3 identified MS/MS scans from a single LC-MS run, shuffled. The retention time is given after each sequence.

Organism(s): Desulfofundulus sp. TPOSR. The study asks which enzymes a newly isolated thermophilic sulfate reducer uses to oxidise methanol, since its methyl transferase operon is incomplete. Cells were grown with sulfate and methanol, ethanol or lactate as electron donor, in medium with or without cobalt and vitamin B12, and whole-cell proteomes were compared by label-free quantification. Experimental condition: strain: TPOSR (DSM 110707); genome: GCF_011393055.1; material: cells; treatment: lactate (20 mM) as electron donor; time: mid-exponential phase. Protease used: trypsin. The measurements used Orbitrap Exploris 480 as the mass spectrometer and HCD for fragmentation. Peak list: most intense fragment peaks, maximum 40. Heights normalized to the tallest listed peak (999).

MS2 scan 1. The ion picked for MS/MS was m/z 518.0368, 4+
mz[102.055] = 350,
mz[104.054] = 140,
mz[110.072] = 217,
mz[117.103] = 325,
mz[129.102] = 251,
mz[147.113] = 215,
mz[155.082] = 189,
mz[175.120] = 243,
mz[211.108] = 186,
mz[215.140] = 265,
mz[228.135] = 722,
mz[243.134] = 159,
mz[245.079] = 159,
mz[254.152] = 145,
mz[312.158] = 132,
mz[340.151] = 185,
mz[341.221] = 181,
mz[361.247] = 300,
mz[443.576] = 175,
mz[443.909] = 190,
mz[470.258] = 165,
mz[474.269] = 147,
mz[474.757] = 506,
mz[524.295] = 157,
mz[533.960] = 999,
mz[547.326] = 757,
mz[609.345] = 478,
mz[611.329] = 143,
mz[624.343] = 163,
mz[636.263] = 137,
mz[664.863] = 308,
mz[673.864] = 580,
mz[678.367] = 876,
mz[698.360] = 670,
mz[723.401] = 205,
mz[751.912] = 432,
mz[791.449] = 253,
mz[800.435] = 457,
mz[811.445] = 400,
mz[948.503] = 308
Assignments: [(175.120, "y1"), (474.269, "y4"), (611.329, "y5"), (698.360, "y6"), (811.445, "y7"), (948.503, "y8"), (474.757, "y8^2"), (524.295, "y9^2"), (609.345, "y11^2"), (673.864, "y12^2"), (751.912, "y14^2"), (800.435, "y15^2"), (533.960, "y15^3"), (228.135, "b2"), (341.221, "b3"), (470.258, "b4"), (624.343, "b6"), (723.401, "b7"), (664.863, "y12-18^2"), (211.108, "b2-17"), (155.082, "PG internal"), (215.140, "LE-28 internal"), (243.134, "LE internal"), (254.152, "PGV internal"), (102.055, "Imm-E"), (110.072, "Imm-H")]
Peptide candidates:
1) VQLEPGVEGLVHISHLADR | 0.99
Recorded at 32.0 min

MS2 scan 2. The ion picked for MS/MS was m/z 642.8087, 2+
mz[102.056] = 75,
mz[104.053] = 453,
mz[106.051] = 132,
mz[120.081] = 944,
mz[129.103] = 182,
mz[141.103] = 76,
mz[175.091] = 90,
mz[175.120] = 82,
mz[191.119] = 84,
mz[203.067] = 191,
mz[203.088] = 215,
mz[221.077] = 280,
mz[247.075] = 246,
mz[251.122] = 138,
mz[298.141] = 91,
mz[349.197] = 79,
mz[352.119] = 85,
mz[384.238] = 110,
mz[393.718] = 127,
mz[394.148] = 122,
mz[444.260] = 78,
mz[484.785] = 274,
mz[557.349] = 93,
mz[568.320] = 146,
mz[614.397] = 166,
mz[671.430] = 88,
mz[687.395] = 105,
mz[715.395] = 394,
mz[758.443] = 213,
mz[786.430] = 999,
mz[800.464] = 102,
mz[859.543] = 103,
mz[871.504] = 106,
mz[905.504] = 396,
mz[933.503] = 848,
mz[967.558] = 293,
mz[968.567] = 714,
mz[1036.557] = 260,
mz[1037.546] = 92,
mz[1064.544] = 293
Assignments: [(106.051, "y1"), (221.077, "y2"), (352.119, "y3"), (384.238, "b3"), (568.320, "b5"), (715.395, "b6"), (786.430, "b7"), (393.718, "b7^2"), (933.503, "b8"), (1064.544, "b9"), (203.067, "y2-18"), (349.197, "b6-18^2"), (687.395, "a6"), (905.504, "a8"), (247.075, "MD internal"), (394.148, "FMD internal"), (104.053, "Imm-M"), (120.081, "Imm-F")]
Peptide candidates:
1) RLNPSFAFMDS | 0.99
Recorded at 33.7 min

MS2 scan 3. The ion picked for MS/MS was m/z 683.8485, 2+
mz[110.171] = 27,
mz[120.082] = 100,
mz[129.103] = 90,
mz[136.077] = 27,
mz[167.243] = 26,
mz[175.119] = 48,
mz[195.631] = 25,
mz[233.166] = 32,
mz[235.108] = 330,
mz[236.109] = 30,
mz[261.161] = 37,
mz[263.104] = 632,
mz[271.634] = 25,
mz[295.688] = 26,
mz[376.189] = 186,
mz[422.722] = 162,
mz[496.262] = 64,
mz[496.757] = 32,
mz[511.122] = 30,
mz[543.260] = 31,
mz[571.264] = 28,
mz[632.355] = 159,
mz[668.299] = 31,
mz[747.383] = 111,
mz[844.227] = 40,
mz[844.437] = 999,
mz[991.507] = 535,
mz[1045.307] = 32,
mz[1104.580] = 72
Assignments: [(175.119, "y1"), (632.355, "y5"), (747.383, "y6"), (844.437, "y7"), (422.722, "y7^2"), (991.507, "y8"), (496.262, "y8^2"), (263.104, "b2"), (376.189, "b3"), (235.108, "a2"), (233.166, "FI-28 internal"), (261.161, "FI internal"), (120.082, "Imm-F")]
Peptide candidates:
1) DFIFPDMNIVR | 0.99
Recorded at 44.4 min